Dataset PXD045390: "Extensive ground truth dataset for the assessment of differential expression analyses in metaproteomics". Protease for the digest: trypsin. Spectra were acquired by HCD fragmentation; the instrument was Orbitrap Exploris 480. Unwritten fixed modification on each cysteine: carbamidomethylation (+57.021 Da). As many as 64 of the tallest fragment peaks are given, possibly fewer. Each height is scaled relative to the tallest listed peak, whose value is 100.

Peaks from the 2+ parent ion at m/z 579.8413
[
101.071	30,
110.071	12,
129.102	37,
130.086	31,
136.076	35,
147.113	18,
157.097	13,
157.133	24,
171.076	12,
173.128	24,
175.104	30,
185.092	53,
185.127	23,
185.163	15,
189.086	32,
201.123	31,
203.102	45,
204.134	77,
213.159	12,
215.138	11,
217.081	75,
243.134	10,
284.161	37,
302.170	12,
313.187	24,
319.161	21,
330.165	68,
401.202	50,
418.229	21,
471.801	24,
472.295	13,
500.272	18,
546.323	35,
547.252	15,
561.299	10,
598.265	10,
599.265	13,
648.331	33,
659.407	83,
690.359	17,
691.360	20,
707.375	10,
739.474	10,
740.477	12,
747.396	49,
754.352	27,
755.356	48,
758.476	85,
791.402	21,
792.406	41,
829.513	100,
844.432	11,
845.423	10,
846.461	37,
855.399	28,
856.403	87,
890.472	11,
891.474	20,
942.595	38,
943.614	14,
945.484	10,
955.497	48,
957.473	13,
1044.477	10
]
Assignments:
ion	m/z
y1-H2O	129.10
y1-NH3	130.09
y1	147.11
int. LA-CO	157.13
int. LA	185.13
int. VL-CO	185.16
a2	189.09
y2	204.13
int. VL	213.16
b2	217.08
a3	302.17
y3	319.16
b3	330.17
b4	401.20
y4	418.23
y9++	471.80
b5	500.27
y5	546.32
y6	659.41
y7	758.48
y8	829.51
y9	942.60
Assignment: TDLAVLKVDGK (prob. 99%)
PTMs: none | Chemical formula: C51H91N13O17 | Calculated monoisotopic mass: 1157.6656 Da | Measured neutral mass: 1157.668 Da | Stretches of unproven order: T1-D2